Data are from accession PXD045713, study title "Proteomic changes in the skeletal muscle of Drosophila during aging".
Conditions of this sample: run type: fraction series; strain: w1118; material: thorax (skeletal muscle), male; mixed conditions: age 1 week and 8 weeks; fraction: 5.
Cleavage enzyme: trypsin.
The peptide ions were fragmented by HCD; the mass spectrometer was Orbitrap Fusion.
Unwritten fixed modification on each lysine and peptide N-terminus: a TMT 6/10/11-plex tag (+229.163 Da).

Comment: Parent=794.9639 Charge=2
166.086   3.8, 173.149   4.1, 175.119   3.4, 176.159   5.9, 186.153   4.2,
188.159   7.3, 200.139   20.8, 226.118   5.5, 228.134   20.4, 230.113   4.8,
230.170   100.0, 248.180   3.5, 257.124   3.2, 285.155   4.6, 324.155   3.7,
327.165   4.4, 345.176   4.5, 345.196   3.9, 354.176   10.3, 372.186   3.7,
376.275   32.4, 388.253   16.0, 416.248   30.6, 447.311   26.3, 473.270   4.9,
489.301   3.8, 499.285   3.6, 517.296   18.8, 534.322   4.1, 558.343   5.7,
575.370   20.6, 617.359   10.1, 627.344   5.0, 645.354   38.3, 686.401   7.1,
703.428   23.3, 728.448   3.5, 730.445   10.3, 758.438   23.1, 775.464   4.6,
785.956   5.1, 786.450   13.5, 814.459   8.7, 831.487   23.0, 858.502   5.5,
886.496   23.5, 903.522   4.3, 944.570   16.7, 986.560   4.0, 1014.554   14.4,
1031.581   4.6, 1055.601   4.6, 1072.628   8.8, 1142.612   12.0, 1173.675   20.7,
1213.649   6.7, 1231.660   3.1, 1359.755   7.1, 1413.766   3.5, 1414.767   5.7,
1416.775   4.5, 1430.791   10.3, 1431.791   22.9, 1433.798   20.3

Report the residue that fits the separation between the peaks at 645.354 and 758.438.
The spacing of 113.084 matches leucine or isoleucine (L/I), whose residue mass is 113.084.

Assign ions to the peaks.
230.170 cleaved tag, 645.354 b3, 376.275 y1, 416.248 b1, 447.311 y2, 886.496 b5, 703.428 y4, 758.438 b4, 831.487 y5, 1173.675 y8, 575.370 y3, 517.296 b2, 944.570 y6, 388.253 a1, 1014.554 b6, 786.450 precursor-NH3(2+), 1142.612 b7, 730.445 a4, 617.359 a3, 1072.628 y7, 814.459 y5-NH3, 686.401 y4-NH3, 1213.649 b8, 558.343 y3-NH3, 858.502 a5, 785.956 precursor-H2O(2+), 627.344 b3-H2O, 230.113 int. TQ, 1055.601 y7-NH3, 986.560 a6, 489.301 a2, 499.285 b2-H2O, 257.124 int. QQ

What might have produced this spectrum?
WTQLQQQAK, 99%

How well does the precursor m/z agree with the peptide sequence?
Theoretical m/z = 794.9642, thus error = -0.4 ppm.

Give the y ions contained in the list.
y1, y2, y3, y4, y5, y6, y7 and y8.